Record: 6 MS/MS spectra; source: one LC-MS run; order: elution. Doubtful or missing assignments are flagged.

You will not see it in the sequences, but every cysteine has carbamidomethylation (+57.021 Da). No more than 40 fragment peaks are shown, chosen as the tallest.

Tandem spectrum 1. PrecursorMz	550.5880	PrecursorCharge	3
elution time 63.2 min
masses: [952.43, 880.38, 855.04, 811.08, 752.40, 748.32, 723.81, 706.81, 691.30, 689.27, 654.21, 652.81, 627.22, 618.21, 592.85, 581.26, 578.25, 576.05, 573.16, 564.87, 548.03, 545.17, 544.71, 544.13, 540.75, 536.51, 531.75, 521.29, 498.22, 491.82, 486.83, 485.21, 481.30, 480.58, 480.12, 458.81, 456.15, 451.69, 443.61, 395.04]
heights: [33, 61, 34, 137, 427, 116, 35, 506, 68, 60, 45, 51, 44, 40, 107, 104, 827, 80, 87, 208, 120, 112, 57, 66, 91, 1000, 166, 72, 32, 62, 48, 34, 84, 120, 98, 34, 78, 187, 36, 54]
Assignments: 521.29 [y4], 578.25 [y5 +G], 691.30 [y6 +L], 748.32 [y7 +G], 451.69 [b8(2+)], 480.58 [b9(2+) +G], 536.51 [b10(2+) +L], 752.40 [b14(2+)], 456.15 [b4-NH3], 544.71 [p-H2O(3+)]
Assignment: RVCGVGCIGLGDCVK (fairly high)
Modified residues: only the fixed ones
Matched intensity: 52%
From protein: Ion-translocating oxidoreductase complex subunit B (rnfB, K0NK38)

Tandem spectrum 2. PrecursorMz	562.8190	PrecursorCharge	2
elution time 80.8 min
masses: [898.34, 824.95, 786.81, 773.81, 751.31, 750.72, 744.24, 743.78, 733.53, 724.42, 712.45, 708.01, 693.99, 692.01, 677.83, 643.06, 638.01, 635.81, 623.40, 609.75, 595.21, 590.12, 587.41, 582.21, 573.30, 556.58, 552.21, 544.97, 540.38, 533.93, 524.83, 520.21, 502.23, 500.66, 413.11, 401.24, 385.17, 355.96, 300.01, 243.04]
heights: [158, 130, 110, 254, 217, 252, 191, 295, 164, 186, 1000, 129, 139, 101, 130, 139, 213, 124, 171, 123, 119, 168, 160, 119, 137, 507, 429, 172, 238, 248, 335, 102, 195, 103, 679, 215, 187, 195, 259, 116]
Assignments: 401.24 [y3 +PER], 502.23 [y4 +T], 712.45 [y6 +PL], 300.01 [b3 +IGE], 623.40 [b6 +LPL], 724.42 [b7 +T], 385.17 [a4], 413.11 [b4 or y7(2+)]
Assignment: IGELPLTPER (low)

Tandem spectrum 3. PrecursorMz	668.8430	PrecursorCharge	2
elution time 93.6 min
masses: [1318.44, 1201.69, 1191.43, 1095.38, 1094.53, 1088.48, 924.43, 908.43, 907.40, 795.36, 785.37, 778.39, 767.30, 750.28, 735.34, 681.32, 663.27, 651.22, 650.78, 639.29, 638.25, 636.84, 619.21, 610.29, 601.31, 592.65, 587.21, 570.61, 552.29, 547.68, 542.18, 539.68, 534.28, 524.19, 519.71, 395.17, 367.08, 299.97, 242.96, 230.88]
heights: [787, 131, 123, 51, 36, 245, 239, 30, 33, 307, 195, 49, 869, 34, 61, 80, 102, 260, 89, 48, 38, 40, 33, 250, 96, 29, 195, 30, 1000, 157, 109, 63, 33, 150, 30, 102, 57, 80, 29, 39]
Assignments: 552.29 [y5], 681.32 [y6 +E], 795.36 [y7 +N], 924.43 [y8 +E], 519.71 [y9(2+) +L], 1094.53 [y10 +G], 547.68 [y10(2+)], 242.96 [b2 +EL], 542.18 [b5 +GLE], 785.37 [b7 +NE], 610.29 [b11(2+)], 534.28 [y5-H2O], 663.27 [y6-H2O], 778.39 [y7-NH3], 907.40 [y8-NH3], 395.17 [b4-H2O], 524.19 [b5-H2O], 638.25 [b6-H2O], 639.29 [b6-NH3], 767.30 [b7-H2O], 1088.48 [b10-H2O], 1201.69 [b11-H2O], 601.31 [b11-H2O(2+)]
Assignment: ELGLENEPSHLV (high)
Modified residues: none
Matched intensity: 68%
From protein: Aor3: aldehyde ferredoxin oxidoreductase (aor3, K0ND00)

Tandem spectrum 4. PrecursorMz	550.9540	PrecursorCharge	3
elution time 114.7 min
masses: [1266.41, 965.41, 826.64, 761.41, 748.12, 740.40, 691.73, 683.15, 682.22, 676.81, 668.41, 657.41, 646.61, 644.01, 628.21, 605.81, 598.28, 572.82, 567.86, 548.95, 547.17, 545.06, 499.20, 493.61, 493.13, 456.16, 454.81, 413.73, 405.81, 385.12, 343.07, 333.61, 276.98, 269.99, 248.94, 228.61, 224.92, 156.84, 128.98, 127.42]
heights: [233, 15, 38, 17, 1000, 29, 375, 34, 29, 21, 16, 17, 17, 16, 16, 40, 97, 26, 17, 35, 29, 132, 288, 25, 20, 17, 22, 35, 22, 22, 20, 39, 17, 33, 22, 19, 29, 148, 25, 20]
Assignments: 333.61 [y6(2+)], 965.41 [y8 +WI], 598.28 [y10(2+) +TE], 1266.41 [y11 +A], 691.73 [y12(2+) +D], 748.12 [y13(2+) +I], 499.20 [y13(3+)], 156.84 [b2 +GV], 269.99 [b3 +I], 385.12 [b4 +D], 456.16 [b5 +A], 682.22 [y12-H2O(2+)], 545.06 [p-H2O(3+)]
Assignment: GVIDATEWIGPLHDK (fairly high)
Modified residues: none
Matched intensity: 79%
From protein: DctP5: TRAP dicarboxylate transporter periplasmic binding protein (dctP5, K0NH94)

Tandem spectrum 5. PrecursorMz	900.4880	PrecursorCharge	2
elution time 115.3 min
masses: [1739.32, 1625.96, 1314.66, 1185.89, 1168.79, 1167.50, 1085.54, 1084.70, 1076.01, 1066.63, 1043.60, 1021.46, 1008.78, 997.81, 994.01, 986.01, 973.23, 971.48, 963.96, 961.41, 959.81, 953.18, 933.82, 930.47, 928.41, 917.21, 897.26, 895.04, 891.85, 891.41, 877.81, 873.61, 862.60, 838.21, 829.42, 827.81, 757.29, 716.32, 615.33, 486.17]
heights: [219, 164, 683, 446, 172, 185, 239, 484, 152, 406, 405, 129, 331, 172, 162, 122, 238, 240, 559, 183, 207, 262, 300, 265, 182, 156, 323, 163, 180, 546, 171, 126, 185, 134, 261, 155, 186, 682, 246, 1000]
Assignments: 486.17 [y4], 615.33 [y5 +E], 716.32 [y6 +T], 829.42 [y7 +I], 930.47 [y8 +T], 1043.60 [y9 +I], 757.29 [b7], 971.48 [b9 +IT], 1084.70 [b10 +I], 1314.66 [b12 +TE], 1625.96 [b15 +PTI], 1066.63 [b10-H2O], 891.41 [p-H2O(2+)], 1085.54 [b10+i]
Assignment: NNLTSQVITITEPTIR (fairly high)
Modified residues: none
Matched intensity: 51%
From protein: Lon protease (lon4, K0NB07)

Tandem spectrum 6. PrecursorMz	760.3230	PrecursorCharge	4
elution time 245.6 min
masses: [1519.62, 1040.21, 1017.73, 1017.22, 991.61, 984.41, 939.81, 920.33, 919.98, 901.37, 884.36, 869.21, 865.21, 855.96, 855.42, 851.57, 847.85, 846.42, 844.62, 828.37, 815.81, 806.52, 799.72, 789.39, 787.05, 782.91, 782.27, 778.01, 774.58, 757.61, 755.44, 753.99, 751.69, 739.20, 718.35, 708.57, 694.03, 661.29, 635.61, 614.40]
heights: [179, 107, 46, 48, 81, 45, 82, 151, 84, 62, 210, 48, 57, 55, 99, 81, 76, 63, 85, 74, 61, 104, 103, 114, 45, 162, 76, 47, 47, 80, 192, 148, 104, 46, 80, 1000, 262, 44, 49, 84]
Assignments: no assignments
Assignment: not identified

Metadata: Origin (species): Desulfobacula toluolica Tol2. Sample conditions: strain: Tol2; material: cells. Cleavage enzyme: trypsin. Instrument | Bruker Daltonics amaZon series. Fragment masses are of low resolution, good to about 0.5 m/z.